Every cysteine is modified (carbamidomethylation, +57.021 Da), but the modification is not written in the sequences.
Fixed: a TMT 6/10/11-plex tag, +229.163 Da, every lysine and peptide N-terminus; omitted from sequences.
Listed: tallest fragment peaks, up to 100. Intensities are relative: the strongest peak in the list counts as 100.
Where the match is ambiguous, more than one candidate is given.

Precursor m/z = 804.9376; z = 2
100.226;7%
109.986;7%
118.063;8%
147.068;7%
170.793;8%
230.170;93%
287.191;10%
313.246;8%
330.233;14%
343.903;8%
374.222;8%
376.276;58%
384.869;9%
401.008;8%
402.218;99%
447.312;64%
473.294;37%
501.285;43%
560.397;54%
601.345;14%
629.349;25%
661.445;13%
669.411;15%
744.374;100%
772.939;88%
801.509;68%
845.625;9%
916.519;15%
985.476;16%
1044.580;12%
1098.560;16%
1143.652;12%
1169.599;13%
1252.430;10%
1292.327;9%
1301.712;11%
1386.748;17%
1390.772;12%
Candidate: GDVQDGM(+15.99)TIAK - near certain
Modifications: oxidation on M7 | Precursor error: +0.7 ppm | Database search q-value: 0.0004 | Protein: Aldehyde dehydrogenase, mitochondrial (ALDH2, P05091) | Species: Homo sapiens | Measured neutral mass: 1607.861 Da | Termini: one end was not made by the enzyme
Identified fragments: 376.276 y1 +K, 447.312 y2 +A, 560.397 y3 +I, 661.445 y4 +T, 287.191 b1 +G, 402.218 b2 +D, 501.285 b3 +V, 629.349 b4 +Q, 744.374 b5 +D, 1143.652 y9-64, 985.476 b8-64, 1098.560 b9-64, 1169.599 b10-64, 374.222 a2, 473.294 a3, 772.939 p-64^2, 230.170 intact tag

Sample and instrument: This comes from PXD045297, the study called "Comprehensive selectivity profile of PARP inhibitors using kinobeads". Sample: Homo sapiens. Recorded for this sample: material: lysate mix of HEK293, K-562, HepG2 cells and placenta; method: kinobeads pull-down, TMT labelled. Protein cleavage by trypsin.